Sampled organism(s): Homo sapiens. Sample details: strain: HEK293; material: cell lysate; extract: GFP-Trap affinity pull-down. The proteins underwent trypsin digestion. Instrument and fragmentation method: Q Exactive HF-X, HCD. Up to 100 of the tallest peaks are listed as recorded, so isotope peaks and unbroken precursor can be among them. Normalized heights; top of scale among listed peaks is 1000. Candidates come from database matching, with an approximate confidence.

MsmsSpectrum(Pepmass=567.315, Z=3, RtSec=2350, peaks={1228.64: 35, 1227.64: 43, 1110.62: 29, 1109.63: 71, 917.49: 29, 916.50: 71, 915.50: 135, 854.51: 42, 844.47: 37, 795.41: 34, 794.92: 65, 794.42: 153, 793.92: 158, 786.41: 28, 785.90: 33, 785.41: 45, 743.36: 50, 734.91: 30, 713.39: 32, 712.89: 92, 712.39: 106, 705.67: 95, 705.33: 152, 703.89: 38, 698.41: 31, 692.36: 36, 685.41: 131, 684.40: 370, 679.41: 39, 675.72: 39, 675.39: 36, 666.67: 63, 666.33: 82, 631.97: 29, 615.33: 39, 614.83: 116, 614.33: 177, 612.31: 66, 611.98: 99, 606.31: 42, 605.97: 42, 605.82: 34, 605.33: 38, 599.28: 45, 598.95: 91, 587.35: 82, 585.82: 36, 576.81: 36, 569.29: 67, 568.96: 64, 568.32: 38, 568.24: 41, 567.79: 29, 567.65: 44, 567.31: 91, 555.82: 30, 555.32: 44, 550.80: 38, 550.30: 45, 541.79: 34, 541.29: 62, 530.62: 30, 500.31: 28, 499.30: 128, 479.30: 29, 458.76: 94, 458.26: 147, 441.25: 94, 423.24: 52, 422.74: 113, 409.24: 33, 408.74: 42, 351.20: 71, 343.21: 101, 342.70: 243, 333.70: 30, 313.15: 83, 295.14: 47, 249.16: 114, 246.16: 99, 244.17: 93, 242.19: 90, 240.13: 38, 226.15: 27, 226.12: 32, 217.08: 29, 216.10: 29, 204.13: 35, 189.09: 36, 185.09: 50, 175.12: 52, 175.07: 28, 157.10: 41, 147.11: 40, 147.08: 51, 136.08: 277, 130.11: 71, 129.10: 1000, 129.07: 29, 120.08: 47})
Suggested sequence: IYQRAFGGQSLKFGK 99%
Mods: none | Calculated mass: 1698.9206 Da | Matched intensity: 30% | Cleavages seen: 7 of 14 | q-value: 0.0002 | Species: Homo sapiens
Matched peaks:
immonium F 120.08
y1-H2O 129.10
y1-H2O isotope 130.11
immonium Y 136.08
y1 147.11
y2 204.13
a2 249.16
y3 351.20
y4 479.30
y6 679.41
y13-NH3++ 703.89
y13++ 712.39
y13++ isotope 712.89
y14-NH3++ 785.41
y14++ 793.92
y14++ isotope 794.42
Probably co-isolated: LKPPTLIHGQAPSAGLPSQKPK, charge 4, m/z 567.08; its peaks: b2 242.19, y2 244.17, y5 587.35, y6 684.40, y8 854.51, y11 1109.63